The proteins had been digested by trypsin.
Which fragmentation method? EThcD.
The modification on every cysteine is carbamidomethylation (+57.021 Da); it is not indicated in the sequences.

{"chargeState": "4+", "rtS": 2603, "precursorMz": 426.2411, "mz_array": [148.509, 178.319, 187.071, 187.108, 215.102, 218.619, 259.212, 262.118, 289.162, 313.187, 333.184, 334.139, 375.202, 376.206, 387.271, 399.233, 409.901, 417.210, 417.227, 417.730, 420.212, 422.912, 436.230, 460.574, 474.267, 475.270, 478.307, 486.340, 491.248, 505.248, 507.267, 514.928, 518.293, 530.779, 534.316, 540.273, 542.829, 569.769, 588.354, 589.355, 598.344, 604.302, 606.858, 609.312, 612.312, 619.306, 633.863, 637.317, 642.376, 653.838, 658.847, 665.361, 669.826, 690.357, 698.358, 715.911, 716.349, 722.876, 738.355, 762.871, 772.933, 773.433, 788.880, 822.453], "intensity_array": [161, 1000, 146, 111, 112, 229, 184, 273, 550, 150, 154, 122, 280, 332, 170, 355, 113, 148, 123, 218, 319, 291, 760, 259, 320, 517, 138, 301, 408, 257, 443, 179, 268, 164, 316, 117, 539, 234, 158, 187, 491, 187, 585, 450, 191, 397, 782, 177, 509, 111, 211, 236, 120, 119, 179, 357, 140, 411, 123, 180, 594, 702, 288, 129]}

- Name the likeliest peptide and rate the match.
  {"IKQVKPFPEQAFGGR": "near certain"}

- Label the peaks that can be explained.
  y4++ = 218.62; c2 = 259.21; int. FGG = 262.12; y3 = 289.16; c3 = 387.27; b10+++ = 399.23; z4 = 420.21; b11+++ = 422.91; y4 = 436.23; c8++ = 478.31; c4 = 486.34; z5 = 491.25; y5 = 507.27; b9++ = 534.32; c9++ = 542.83; b10++ = 598.34; c10++ = 606.86; z11++ = 609.31; z6 = 619.31; b11++ = 633.86; c11++ = 642.38; z12++ = 658.85; c12++ = 715.91; z13++ = 722.88; c14++ = 772.93; c14++ 13C = 773.43

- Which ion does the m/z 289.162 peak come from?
  The peak at m/z 289.162 is the ion y3, which here means the last 3 residues (GGR), charge 1+.

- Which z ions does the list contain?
  z4, z5, z6, z11, z12 and z13.

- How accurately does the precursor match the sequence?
  Theory gives m/z 426.2413; the error is then -0.5 ppm.

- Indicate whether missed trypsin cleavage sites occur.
  Cleavage was missed after K2, for a total of 1.